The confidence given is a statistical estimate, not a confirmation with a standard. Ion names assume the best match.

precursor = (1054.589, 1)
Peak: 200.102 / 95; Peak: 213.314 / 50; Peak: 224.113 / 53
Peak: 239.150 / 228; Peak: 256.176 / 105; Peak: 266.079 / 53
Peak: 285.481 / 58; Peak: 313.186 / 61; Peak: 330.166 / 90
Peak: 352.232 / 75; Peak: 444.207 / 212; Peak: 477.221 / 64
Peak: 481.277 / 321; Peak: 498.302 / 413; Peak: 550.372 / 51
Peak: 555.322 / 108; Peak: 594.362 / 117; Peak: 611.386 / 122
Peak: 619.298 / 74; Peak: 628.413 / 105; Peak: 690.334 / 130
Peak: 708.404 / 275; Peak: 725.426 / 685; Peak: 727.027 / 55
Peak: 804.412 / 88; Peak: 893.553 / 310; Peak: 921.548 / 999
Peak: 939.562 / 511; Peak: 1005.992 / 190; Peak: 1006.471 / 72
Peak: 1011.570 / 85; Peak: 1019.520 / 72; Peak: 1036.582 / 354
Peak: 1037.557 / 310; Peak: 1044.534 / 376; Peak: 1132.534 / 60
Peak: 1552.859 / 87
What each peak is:
y3 +PVD	330.166
y4 +N	444.207
b2 +VR	256.176
b4 +IE	498.302
b5 +I	611.386
b6 +N	725.426
b8 +PV	921.548
b4-NH3	481.277
b5-NH3	594.362
b6-NH3	708.404
a8	893.553
precursor-H2O	1036.582
precursor-NH3	1037.557
Best candidate: VRIEINPVD
P(correct): 99%
Lower-ranked matches: -
Mods: none | Chemical formula: C46H79N13O15 | Calculated monoisotopic mass: 1053.5819 Da | Bond coverage: 5 of 8 | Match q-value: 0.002 | Source protein: Sodium/potassium-transporting ATPase subunit beta (NEMVEDRAFT_v1g237547, A7SVE8) | Observed mass: 1053.582 Da

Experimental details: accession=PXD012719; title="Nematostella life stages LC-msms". Taxon: Nematostella vectensis. Protein cleavage by trypsin. The peptides were measured on Q Exactive. Peaks come from MaxQuant's processed lists, in which most multiply charged fragments are given as 1+.